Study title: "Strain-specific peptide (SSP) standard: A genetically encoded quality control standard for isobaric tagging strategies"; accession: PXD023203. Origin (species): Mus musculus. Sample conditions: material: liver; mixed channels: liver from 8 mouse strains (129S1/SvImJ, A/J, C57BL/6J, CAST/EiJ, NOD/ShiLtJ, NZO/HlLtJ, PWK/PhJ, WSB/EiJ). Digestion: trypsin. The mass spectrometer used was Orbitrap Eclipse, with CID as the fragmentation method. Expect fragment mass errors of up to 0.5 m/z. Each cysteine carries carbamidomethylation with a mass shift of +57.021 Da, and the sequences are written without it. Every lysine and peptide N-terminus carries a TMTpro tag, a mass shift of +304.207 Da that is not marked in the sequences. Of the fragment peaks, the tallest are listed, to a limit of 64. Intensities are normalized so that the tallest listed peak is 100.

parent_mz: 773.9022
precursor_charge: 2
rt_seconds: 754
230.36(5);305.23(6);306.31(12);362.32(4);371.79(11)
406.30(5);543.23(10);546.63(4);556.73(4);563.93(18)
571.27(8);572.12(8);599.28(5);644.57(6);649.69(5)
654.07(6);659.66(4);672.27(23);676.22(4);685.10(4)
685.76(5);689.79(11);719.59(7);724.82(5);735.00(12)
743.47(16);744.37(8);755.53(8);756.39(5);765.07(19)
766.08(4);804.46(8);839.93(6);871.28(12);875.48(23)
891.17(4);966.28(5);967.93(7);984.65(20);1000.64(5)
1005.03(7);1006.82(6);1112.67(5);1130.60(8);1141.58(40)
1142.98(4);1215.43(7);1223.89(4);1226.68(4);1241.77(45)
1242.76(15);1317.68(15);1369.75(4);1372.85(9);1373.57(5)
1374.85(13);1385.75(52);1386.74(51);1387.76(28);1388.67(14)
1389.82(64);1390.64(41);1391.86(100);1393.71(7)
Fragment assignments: 306.31 = y2; 804.46 = y6; 875.48 = y7; 1141.58 = y9; 571.27 = y9++; 406.30 = b1; 543.23 = b2; 672.27 = b3; 743.47 = b4; 871.28 = b5; 984.65 = b6; 1112.67 = b7; 1241.77 = b8; 1372.85 = b9; 644.57 = a3; 765.07 = p-H2O++; 744.37 = b4 M+1; 1242.76 = b8 M+1
Best candidate: THEAQIQEMR (0.99)
Formula: C58[13C]7H108N18[15N]2O21S | Calculated mass: 1545.7894 Da | Matched intensity: 32% | Backbone bonds with an ion: 9 of 9 | Precursor neutral mass: 1545.790 Da | Order taken from the database: none